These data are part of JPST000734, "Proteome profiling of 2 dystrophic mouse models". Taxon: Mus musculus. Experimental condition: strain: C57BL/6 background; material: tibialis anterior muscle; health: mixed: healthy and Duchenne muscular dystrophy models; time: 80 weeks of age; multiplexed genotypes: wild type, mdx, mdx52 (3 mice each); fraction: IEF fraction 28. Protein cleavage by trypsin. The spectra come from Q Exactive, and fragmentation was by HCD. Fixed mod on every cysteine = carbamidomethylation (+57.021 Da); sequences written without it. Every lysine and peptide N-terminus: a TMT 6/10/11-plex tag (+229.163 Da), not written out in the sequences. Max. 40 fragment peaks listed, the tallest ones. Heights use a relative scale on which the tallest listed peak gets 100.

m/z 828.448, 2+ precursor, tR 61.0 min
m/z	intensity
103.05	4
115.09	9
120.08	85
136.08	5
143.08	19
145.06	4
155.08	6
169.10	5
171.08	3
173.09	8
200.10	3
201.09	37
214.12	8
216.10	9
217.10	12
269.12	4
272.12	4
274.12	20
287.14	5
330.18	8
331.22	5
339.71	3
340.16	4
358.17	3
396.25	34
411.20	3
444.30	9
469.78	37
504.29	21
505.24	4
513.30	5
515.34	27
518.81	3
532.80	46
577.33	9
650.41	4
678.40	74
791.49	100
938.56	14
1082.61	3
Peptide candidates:
- TLAYLFSGAAAAAEA: almost certain
Elemental formula: C73[13C]4H119N16[15N]O23; Monoisotopic mass: 1654.8769 Da; Protein: Myosin-1 (Myh1, Q5SX40); Observed mass: 1654.881 Da; Order taken from the database: S7-G8, A9-A15
Interpreted peaks:
103.05	4	unassigned
115.09	9	int. AA-CO
120.08	85	immonium F
136.08	5	immonium Y
143.08	19	int. AA
145.06	4	int. SG
155.08	6	unassigned
169.10	5	unassigned
171.08	3	unassigned
173.09	8	unassigned
200.10	3	int. GAA
201.09	37	y_2-H2O
214.12	8	int. AAA
216.10	9	int. SGA
217.10	12	unassigned
269.12	4	unassigned
272.12	4	y_3-H2O
274.12	20	unassigned
287.14	5	int. SGAA
330.18	8	unassigned
331.22	5	b_1
339.71	3	unassigned
340.16	4	unassigned
358.17	3	unassigned
396.25	34	unassigned
411.20	3	unassigned
444.30	9	b_2
469.78	37	unassigned
504.29	21	unassigned
505.24	4	unassigned
513.30	5	unassigned
515.34	27	b_3
518.81	3	unassigned
532.80	46	unassigned
577.33	9	unassigned
650.41	4	a_4
678.40	74	b_4
791.49	100	b_5
938.56	14	b_6
1082.61	3	b_8